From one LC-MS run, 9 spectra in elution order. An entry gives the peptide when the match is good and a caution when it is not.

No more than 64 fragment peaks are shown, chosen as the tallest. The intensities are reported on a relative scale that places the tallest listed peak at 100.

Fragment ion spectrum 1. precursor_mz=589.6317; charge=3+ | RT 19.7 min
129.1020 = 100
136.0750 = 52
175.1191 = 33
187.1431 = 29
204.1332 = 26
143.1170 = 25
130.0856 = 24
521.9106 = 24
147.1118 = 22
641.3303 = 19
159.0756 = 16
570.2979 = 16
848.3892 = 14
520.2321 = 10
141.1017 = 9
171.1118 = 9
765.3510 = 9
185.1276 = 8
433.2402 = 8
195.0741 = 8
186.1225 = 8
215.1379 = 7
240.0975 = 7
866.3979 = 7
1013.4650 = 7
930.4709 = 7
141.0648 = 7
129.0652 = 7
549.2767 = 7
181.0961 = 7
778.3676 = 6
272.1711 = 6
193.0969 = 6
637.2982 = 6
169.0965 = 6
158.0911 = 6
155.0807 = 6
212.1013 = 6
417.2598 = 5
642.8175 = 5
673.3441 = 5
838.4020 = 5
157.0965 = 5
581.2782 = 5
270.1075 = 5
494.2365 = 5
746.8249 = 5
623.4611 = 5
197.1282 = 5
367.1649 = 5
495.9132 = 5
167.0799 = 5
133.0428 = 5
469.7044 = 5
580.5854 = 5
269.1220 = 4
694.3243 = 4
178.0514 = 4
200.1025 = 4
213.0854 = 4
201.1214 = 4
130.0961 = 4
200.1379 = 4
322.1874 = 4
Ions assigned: y1-H2O 129.10, y1-NH3 130.09, y1 147.11, b2 185.13, y2-H2O 186.12, y2 204.13, b3 322.19, y5 433.24, y6 570.30, b5 637.30, y7 641.33, b6 694.32, b7 765.35, a8 838.40, b8-H2O 848.39, b8 866.40, b9 1013.47
Plausible peptides:
#1 IAHE[Carbamidomethyl]EGATFIAHGATGK 0.25
#2 IAHEE[Carbamidomethyl]GATFIAHGATGK 0.25
#3 IAH[Carbamidomethyl]EEGATFIAHGATGK 0.15
#4 [Carbamidomethyl]-IAHEEGATFIAHGATGK 0.05
Positional isomers that this scan does not fully resolve.

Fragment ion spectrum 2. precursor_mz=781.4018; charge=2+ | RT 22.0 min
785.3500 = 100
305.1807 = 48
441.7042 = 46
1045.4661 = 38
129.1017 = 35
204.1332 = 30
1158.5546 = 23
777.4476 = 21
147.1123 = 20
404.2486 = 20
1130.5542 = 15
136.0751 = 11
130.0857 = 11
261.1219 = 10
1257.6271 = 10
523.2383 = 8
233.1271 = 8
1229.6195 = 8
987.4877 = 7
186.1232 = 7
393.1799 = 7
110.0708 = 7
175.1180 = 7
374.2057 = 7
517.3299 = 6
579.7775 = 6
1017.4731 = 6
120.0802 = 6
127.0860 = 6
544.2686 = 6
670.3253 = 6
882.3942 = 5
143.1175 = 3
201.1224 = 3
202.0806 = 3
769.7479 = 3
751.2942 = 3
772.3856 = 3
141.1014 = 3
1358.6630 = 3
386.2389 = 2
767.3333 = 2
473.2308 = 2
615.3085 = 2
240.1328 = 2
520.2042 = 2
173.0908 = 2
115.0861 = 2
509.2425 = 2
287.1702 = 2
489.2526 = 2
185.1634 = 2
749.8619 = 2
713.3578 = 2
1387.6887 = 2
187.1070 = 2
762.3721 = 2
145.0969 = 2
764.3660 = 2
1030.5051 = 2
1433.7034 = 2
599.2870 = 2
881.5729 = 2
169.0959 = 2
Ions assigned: y1-H2O 129.10, y1-NH3 130.09, immonium Y 136.08, y1 147.11, y2-H2O 186.12, y2-NH3 187.11, int VT 201.12, int SN 202.08, y2 204.13, int PY-CO 233.13, int PY 261.12, y3-H2O 287.17, y3 305.18, int PYI 374.21, y4-H2O 386.24, b7++ 393.18, y4 404.25, b8++ 441.70, y5 517.33, b9++ 523.24, b10++ 579.78, b5 599.29, b6 670.33, b7-H2O 767.33, y7 777.45, b7 785.35, b8 882.39, a9 1017.47, b9 1045.47, a10 1130.55, b10 1158.55, a11 1229.62, b11 1257.63, b12 1358.66
Plausible peptides:
#1 [Carbamidomethyl]-RPSSNADPYIVTGK 0.30

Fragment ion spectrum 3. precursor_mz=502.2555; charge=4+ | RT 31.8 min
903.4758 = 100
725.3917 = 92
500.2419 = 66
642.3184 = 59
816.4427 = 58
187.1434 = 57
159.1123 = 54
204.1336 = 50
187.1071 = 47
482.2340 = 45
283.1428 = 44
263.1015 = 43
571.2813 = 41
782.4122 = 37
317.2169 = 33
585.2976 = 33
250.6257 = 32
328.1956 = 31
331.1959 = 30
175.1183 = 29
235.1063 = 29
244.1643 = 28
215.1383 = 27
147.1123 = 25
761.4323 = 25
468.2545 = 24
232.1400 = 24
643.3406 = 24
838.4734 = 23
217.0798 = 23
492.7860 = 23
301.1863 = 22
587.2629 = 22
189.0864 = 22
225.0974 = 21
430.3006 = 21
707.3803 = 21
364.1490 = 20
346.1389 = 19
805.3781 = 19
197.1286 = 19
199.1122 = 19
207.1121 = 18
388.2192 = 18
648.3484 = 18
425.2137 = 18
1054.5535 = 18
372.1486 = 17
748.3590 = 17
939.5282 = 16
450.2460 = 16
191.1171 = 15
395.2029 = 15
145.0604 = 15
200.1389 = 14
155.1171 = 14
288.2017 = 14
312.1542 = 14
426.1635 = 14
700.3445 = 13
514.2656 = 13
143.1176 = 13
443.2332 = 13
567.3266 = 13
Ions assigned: none
Plausible peptides: no peptide assigned

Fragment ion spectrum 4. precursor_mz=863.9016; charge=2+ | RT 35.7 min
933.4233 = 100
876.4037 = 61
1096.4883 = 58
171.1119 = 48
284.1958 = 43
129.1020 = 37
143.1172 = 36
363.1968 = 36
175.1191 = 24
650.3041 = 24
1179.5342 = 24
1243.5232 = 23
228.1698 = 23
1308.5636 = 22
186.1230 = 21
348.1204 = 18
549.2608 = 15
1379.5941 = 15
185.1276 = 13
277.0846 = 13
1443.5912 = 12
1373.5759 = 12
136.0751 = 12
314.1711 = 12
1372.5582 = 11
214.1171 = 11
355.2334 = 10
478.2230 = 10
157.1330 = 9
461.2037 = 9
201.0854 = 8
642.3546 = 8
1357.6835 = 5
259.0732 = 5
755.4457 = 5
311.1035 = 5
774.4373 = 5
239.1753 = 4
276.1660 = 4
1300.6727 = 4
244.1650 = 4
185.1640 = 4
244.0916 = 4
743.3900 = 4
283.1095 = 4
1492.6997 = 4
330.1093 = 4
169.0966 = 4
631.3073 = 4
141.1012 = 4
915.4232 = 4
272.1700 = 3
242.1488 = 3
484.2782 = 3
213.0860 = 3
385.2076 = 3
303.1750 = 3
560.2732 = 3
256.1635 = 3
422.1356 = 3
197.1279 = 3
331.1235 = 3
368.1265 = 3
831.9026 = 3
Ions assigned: none
Plausible peptides: no reliable match

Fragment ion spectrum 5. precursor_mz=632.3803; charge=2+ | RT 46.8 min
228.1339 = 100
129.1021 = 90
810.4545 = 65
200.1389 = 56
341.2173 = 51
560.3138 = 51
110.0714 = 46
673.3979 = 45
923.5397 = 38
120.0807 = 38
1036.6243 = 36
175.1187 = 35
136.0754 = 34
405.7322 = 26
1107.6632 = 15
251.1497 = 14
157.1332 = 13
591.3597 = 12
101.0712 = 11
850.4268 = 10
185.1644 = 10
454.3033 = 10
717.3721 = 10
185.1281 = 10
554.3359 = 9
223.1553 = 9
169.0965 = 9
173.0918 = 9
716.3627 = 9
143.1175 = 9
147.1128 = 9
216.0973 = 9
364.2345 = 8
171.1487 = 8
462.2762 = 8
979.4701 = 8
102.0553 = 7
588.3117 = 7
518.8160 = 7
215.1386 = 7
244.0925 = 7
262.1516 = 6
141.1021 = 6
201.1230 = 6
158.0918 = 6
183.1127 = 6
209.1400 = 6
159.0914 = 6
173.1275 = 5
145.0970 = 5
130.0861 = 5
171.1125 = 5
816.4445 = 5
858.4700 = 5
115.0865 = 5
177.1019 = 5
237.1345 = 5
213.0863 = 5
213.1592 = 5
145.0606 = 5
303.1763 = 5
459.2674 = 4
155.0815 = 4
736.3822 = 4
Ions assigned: immonium H 110.07, a1 129.10, int LG-CO 143.12, int GS 145.06, int AL-CO 157.13, y1-NH3 158.09, int LG 171.11, int SL-CO 173.13, y1 175.12, int SL-H2O 183.11, int AL 185.13, a2 200.14, int SL 201.12, int LH-CO 223.16, b2 228.13, int LH 251.15, y3 303.18, b3 341.22, int LLH 364.23, y8++ 405.73, b4 454.30, y9++ 462.28, y10++ 518.82, y11++ 554.34, y6 560.31, b5 591.36, y7 673.40, y8 810.45, y9 923.54, y10 1036.62, y11 1107.66
Plausible peptides:
#1 [Carbamidomethyl]-VALLHLGSLGAR 0.85
Modified residues: carbamidomethylation on the N-terminus
Formula: C56H98N18O15
Error: +0.1 ppm

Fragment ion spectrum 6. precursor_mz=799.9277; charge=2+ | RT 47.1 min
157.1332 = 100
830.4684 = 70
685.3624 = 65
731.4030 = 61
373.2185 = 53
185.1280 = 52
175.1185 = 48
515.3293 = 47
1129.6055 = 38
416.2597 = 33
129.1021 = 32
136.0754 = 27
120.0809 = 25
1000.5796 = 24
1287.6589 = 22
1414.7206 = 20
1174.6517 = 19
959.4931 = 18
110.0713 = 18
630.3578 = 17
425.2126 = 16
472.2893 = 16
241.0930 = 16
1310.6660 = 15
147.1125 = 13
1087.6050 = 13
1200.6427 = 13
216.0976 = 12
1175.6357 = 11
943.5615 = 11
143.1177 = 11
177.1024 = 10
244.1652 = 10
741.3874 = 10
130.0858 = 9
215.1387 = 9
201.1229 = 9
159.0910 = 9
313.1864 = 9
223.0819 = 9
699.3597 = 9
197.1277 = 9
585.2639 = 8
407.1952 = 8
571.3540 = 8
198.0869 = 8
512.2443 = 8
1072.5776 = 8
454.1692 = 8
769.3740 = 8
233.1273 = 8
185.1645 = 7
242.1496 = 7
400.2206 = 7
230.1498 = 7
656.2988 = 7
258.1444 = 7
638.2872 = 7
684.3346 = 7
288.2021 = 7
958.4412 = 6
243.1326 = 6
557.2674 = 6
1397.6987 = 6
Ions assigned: immonium H 110.07, a2 157.13, y1 175.12, b2 185.13, int IS 201.12, int SH[Oxidation]-H2O 223.08, int SH[Oxidation] 241.09, int GAL 242.15, a3 244.17, int SGL 258.14, y2 288.20, y4 416.26, b4 425.21, y9++ 472.29, b5 512.24, y5 515.33, y6 630.36, b7-H2O 638.29, b7 656.30, y14-NH3++ 699.36, y7 731.40, a8 741.39, b8 769.37, y8 830.47, y9 943.56, y10 1000.58, y11 1087.61, y12 1174.65, y13-NH3 1310.67, y14-NH3 1397.70, y14 1414.72
Plausible peptides:
#1 AISH[Oxidation]SSGLVTDVGALR 0.75

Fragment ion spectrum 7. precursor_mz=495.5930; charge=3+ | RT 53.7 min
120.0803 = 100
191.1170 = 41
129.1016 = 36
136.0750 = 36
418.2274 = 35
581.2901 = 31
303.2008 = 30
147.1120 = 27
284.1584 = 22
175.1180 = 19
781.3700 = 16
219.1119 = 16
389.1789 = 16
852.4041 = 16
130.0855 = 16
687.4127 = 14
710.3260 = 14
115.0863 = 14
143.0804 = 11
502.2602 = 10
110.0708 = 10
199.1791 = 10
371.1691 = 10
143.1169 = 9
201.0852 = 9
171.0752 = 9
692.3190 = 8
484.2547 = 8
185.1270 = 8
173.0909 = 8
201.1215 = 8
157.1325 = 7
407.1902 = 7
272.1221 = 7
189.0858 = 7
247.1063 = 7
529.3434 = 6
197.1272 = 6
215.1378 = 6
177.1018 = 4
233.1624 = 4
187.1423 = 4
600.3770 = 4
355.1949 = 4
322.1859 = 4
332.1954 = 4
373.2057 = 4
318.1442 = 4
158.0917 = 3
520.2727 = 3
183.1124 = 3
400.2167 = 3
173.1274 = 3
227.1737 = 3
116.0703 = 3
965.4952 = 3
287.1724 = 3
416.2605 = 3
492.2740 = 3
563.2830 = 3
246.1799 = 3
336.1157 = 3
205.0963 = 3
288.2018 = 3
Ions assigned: int AA-CO 115.09, immonium F 120.08, y1-H2O 129.10, y1-NH3 130.09, immonium Y 136.08, int AA 143.08, y1 147.11, int IA-CO 157.13, int ST-H2O 171.08, int AE-CO 173.09, int IA 185.13, int TL-CO 187.14, int ST 189.09, a2 191.12, int TL-H2O 197.13, int LI-CO 199.18, int AE 201.09, int TL 215.14, b2 219.11, int LI 227.17, y2 246.18, int AAE 272.12, y3 303.20, int YN[Deamidated]G 336.12, b4-H2O 389.18, y4-H2O 400.22, b4 407.19, y4 418.23, b5-H2O 502.26, b5 520.27, y5 581.29, y6-H2O 692.32, y6 710.33, y7 781.37, y8 852.40, y9 965.50
Plausible peptides:
#1 AFSTLIAAEYN[Deamidated]GVK 0.99
Modified residues: deamidation on N11
Formula: C68H105N15O22
Error: +0.9 ppm

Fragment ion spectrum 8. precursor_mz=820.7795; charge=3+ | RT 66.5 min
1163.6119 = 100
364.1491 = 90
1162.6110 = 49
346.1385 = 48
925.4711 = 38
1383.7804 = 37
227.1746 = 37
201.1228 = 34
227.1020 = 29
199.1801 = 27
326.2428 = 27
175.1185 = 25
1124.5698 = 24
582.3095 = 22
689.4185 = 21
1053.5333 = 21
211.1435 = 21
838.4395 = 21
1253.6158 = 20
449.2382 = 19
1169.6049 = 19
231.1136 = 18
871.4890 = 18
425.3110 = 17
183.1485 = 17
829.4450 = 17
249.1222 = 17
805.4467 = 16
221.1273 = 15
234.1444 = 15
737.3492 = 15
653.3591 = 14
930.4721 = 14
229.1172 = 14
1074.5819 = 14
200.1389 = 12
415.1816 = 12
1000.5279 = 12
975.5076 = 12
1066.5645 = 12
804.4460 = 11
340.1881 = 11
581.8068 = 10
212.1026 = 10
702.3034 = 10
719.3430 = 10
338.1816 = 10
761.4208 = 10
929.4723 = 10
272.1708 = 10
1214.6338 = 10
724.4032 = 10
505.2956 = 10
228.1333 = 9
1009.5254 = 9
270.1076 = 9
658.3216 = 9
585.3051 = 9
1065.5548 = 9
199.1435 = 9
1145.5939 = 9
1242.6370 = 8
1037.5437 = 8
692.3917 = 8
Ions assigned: y1 175.12, a2 199.18, b2 227.17, b3 326.24, y2 338.18, b4 425.31, y5 653.36, y6 724.40, y7 838.44, y8 925.47, y9 1053.53, y10 1124.57, y11 1253.62
Plausible peptides:
#1 LIVVVGNDPLSVEAQSNATTLYR via the M+1 peak 0.98
Modified residues: none
Formula: C108H179N29O36

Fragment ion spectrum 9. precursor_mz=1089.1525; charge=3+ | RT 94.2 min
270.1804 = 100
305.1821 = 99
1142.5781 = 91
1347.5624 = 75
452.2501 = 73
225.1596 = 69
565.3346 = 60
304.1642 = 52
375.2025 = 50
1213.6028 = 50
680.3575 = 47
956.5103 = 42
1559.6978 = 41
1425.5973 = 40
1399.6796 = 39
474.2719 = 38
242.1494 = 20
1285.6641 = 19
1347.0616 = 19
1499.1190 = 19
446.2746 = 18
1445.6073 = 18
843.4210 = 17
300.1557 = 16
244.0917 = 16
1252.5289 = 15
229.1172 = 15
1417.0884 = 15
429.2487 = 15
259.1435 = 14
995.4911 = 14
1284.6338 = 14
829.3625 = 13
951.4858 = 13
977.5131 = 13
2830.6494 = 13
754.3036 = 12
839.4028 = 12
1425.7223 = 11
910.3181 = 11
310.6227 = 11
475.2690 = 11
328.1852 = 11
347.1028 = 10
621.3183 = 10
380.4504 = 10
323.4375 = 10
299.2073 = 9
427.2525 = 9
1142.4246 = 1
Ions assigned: int DL 229.12, b3 270.18, int GEL 300.16, int VFG 304.16, y3 305.18, int C[Carbamidomethyl]DA 347.10, int AVFG 375.20, a5 446.27, y4 452.25, b5 474.27, y5 565.33, y6 680.36, y7 843.42, y8 956.51, y10 1142.58, y11 1213.60, y12 1284.63, y24++ 1347.06, y13 1399.68, b14 1445.61, b15 1559.70
Plausible peptides:
#1 VAVFGVGDQQSYGDNFC[Carbamidomethyl]DAAGELYDLFSAK, carrying a sodium ion in place of a proton (+21.982 Da) at an undetermined site 0.90

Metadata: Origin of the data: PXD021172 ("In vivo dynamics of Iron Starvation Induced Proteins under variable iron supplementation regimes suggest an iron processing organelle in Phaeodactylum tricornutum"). Material from Phaeodactylum tricornutum was analysed. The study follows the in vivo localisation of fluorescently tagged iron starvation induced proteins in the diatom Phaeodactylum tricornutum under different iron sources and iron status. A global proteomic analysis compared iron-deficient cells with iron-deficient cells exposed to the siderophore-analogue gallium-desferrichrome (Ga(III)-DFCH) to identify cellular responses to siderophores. Conditions of this sample: material: cells. The proteins were cleaved with trypsin. MS instrument: Q Exactive Plus.